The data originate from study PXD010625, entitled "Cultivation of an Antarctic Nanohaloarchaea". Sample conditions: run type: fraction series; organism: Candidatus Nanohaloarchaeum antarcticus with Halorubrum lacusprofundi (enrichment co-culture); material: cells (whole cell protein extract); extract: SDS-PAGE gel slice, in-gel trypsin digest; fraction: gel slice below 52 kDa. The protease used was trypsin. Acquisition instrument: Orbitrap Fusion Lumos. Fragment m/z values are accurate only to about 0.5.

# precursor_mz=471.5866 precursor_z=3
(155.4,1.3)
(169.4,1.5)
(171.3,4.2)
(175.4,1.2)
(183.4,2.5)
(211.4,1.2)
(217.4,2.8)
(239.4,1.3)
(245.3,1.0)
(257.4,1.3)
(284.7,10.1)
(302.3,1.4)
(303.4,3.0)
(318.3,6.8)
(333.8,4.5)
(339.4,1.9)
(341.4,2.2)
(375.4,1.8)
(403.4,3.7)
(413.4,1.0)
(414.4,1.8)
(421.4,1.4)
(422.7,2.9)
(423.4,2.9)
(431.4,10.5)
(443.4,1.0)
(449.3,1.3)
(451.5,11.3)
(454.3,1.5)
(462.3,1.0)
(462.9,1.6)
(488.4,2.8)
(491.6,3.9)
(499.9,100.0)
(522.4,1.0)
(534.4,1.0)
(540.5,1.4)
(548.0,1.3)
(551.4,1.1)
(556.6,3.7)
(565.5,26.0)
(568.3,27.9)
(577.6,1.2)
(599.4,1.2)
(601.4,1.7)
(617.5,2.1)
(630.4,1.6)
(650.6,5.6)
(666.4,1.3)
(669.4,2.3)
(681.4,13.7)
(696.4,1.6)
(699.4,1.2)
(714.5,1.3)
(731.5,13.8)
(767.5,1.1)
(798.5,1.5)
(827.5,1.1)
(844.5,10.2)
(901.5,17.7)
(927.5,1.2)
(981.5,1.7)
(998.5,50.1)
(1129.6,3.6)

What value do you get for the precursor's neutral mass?
1411.738 Da, where the mass equals 3 times (m/z − 1.00728).

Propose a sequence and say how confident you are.
IGIMPGYIHQAGR, very strong

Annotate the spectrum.
  171.3 b2
  284.7 y5^2+
  303.4 y3
  333.8 y9^3+
  341.4 y6^2+
  422.7 y7^2+
  431.4 y4
  451.5 y8^2+
  499.9 y9^2+
  565.5 y10^2+
  568.3 y5
  650.6 y12^2+
  681.4 y6
  844.5 y7
  901.5 y8
  998.5 y9
  1129.6 y10

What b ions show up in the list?
b2.

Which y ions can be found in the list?
y3, y4, y5, y6, y7, y8, y9, y10 and y12.